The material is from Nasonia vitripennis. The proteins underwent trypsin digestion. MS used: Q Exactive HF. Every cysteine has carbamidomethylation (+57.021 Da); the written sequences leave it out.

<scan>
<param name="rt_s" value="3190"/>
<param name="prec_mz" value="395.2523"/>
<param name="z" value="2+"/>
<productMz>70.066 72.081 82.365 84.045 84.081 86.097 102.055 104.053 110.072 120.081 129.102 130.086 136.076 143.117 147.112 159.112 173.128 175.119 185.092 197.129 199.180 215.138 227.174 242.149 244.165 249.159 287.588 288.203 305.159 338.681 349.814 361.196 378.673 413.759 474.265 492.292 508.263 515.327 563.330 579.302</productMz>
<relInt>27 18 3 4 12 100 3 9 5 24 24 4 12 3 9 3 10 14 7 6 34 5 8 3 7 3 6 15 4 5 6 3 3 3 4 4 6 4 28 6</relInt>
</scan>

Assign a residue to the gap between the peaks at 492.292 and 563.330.
Gap of 71.038 observed, consistent with residue mass 71.037 for alanine (A).

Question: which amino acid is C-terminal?
The residue is arginine (R).

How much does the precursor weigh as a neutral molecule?
788.490 Da = 2 × (m/z − 1.00728).

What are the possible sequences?
LIAAVFR
Certainty: 90%
Not ruled out: none

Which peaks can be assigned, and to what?
175.12 (y_1) | 492.29 (y_4) | 563.33 (y_5) | 227.17 (b_2) | 305.16 (y_2-NH3) | 199.18 (a_2) | 242.15 (internal AAV) | 72.08 (imm V) | 86.10 (imm L/I) | 120.08 (imm F)

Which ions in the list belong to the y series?
y1, y4 and y5.

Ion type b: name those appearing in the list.
b2.

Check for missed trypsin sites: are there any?
No site was missed.

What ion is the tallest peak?
m/z 86.097 is assigned as imm L/I, that is, the immonium ion of leucine or isoleucine.